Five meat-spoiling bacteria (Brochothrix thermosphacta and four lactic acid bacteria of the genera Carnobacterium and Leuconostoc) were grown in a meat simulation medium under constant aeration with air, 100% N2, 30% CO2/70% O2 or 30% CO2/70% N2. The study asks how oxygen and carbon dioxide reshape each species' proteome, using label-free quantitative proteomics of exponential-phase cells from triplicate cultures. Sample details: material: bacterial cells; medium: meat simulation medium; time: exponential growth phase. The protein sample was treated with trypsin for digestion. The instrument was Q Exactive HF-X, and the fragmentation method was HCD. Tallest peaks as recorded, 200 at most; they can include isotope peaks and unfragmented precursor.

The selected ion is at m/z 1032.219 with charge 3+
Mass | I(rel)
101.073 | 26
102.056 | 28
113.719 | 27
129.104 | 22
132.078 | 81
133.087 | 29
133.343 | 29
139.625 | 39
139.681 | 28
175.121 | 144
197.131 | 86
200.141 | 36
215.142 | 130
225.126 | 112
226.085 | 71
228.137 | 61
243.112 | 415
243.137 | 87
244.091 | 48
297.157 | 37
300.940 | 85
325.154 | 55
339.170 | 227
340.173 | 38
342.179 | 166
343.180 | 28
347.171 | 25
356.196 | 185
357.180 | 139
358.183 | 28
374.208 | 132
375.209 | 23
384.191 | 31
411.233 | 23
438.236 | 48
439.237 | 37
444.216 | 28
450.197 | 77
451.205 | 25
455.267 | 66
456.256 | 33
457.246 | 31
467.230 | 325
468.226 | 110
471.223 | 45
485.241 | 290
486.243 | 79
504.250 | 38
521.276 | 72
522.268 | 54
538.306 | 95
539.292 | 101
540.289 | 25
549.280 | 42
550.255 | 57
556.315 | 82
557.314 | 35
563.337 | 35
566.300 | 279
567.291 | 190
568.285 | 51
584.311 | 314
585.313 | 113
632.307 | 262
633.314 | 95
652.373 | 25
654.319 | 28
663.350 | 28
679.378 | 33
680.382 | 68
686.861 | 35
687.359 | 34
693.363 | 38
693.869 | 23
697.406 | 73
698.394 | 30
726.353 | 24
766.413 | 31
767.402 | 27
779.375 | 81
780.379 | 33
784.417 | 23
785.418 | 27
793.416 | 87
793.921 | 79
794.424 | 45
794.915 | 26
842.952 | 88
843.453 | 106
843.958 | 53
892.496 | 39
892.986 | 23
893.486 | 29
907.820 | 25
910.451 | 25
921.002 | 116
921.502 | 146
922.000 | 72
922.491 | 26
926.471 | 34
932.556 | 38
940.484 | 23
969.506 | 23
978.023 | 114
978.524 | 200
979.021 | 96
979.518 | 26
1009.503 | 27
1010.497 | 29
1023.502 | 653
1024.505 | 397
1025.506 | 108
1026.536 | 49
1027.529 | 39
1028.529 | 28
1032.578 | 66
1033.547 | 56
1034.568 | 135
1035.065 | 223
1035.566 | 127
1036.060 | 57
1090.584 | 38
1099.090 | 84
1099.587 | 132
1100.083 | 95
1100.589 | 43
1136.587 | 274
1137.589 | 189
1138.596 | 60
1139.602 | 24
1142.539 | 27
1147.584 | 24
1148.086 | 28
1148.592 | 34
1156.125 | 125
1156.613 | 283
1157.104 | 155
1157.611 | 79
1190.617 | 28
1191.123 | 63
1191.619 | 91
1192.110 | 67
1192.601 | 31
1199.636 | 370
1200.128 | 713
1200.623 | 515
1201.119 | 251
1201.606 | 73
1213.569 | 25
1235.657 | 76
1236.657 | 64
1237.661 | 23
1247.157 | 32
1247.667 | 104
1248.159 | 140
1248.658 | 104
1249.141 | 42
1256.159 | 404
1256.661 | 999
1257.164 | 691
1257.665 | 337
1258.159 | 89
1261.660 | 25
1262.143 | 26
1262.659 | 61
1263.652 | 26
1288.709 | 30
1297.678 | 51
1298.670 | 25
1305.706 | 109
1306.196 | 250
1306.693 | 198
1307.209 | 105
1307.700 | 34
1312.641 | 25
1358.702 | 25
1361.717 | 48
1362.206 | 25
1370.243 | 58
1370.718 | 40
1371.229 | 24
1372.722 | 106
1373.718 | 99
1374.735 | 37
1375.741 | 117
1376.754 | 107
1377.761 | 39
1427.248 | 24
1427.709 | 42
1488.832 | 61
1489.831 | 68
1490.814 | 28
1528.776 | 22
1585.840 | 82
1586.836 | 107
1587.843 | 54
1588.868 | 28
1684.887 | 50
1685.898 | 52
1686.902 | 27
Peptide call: ELNQVLSNELNGVVGGVHVLPFFPSTGDR 0.99
Modifications: none; Calculated monoisotopic mass: 3093.5883 Da; Backbone bonds with an ion: 21 of 28; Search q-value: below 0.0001; Precursor neutral mass: 3093.635 Da
Ions assigned:
- 1256.661: y24++ isotope
- 1200.128: y23++ isotope
- 1257.164: y24++ 2nd isotope
- 1023.502: y9
- 1200.623: y23++ 2nd isotope
- 1256.159: y24++
- 1024.505: y9 isotope
- 1199.636: y23++
- 1257.665: y24++ 3rd isotope
- 467.230: b4-H2O
- 584.311: b5
- 485.241: b4
- 566.300: b5-H2O
- 1136.587: y10
- 632.307: y6
- 1201.119: y23++ 3rd isotope
- 339.170: b3-H2O
- 1035.065: y20++ isotope
- 978.524: y19++ isotope
- 567.291: b5-NH3
- 1137.589: y10 isotope
- 356.196: internal-LNQ
- 342.179: internal-NQV
- 921.502: b18-H2O++
- 175.121: y1
- 1248.159: y24-NH3++ isotope
- 357.180: b3
- 1034.568: y20++
- 1099.587: y21++ isotope
- 215.142: a2
- 1035.566: y20++ 2nd isotope
- 1156.125: y22++
- 921.002: y18++
- 978.023: y19++
- 585.313: b5 isotope
- 225.126: b2-H2O
- 1305.706: y25++
- 1025.506: y9 2nd isotope
- 1586.836: y15 isotope
- 1372.722: y12
- 843.453: y16++ isotope
- 1248.658: y24-NH3++ 2nd isotope
- 1247.667: y24-NH3++
- 1373.718: y12 isotope
- 979.021: y19++ 2nd isotope
- 1100.083: y21++ 2nd isotope
- 633.314: y6 isotope
- 1191.619: y23-NH3++ isotope
- 842.952: y16++
- 243.137: b2
- 793.416: y15++
- 1099.090: y21++
- 556.315: a5
- 1585.840: y15
- 779.375: y7
- 793.921: y15++ isotope
- 486.243: b4 isotope
- 1235.657: y11
- 697.406: b6
- 922.000: b18-H2O++ isotope
- 1192.110: y23-NH3++ 2nd isotope
- 455.267: internal-LNQV
- 1236.657: y11 isotope
- 1191.123: y23-NH3++
- 1138.596: y10 2nd isotope
- 1036.060: y20++ 3rd isotope
- 1587.843: y15 2nd isotope
- 843.958: y16++ 2nd isotope
- 1685.898: y16 isotope
- 1684.887: y16
- 1026.536: precursor-NH3+++
- 471.223: internal-NELN
- 794.424: y15++ 2nd isotope
- 1100.589: y21++ 3rd isotope
- 892.496: y17++
- 340.173: b3-H2O isotope
- 1090.584: y21-NH3++
- 557.314: a5 isotope
- 686.861: y12++
- 1148.592: y22-NH3++ 2nd isotope
- 687.359: y12++ isotope
- 780.379: y7 isotope
- 679.378: b6-H2O
- 1247.157: y24-H2O++
- 766.413: b7-H2O
- 457.246: a4
- 1010.497: b9-NH3
- 343.180: internal-NQV isotope
- 1190.617: y23-H2O++
- 102.056: a1
- 358.183: b3 isotope
- 1148.086: y22-NH3++ isotope
- 444.216: internal-LSNE
- 767.402: b7-NH3
- 1686.902: y16 2nd isotope
- 1009.503: b9-H2O
- 101.073: immonium Q
- 979.518: y19++ 3rd isotope
- 347.171: y3
- 1139.602: y10 3rd isotope
- 1147.584: y22-NH3++
- 1237.661: y11 2nd isotope
- 784.417: b7
- 969.506: y19-NH3++